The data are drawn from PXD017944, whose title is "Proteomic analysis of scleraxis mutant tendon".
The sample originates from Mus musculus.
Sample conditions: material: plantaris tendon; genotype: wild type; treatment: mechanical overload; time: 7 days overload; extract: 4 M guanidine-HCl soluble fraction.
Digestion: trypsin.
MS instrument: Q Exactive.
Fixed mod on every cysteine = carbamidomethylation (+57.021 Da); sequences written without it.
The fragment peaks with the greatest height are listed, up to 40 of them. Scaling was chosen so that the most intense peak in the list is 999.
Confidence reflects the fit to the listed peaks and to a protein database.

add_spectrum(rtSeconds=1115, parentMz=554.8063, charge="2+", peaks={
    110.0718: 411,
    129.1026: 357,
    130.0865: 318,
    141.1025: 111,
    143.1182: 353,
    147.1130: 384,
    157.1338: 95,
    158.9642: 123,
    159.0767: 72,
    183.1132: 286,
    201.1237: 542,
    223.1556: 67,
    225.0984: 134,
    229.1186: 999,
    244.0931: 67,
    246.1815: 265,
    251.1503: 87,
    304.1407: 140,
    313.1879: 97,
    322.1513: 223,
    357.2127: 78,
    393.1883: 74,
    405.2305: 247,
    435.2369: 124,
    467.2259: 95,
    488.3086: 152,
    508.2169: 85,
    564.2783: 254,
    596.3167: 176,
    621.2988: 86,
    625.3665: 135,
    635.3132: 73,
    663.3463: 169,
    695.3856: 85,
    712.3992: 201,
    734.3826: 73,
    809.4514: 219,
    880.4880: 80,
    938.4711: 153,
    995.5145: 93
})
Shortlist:
1) LDAPSHIEVK (99%)
Modified residues: none; Elemental formula: C49H81N13O16; Theoretical neutral mass: 1107.5924 Da; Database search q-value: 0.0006; Source protein: Tenascin (Tnc, Q80YX1); Residues: 803-812; Neutral mass: 1107.598 Da; Stretches of unproven order: none
Annotated peaks: H immonium 110.0718 | y_1-H2O 129.1026 | y_1-NH3 130.0865 | y_1 147.1130 | a_2 201.1237 | int HI-CO 223.1556 | int SH 225.0984 | b_2 229.1186 | y_2 246.1815 | int HI 251.1503 | int PSH-H2O 304.1407 | y_5 2+ 313.1879 | int PSH 322.1513 | y_3-H2O 357.2127 | int APSH 393.1883 | y_7 2+ 405.2305 | int PSHI 435.2369 | int SHIE 467.2259 | y_4 488.3086 | int PSHIE 564.2783 | b_6 621.2988 | y_5 625.3665 | int PSHIEV 663.3463 | y_6 712.3992 | b_7 734.3826 | y_7 809.4514 | y_8 880.4880 | y_9 995.5145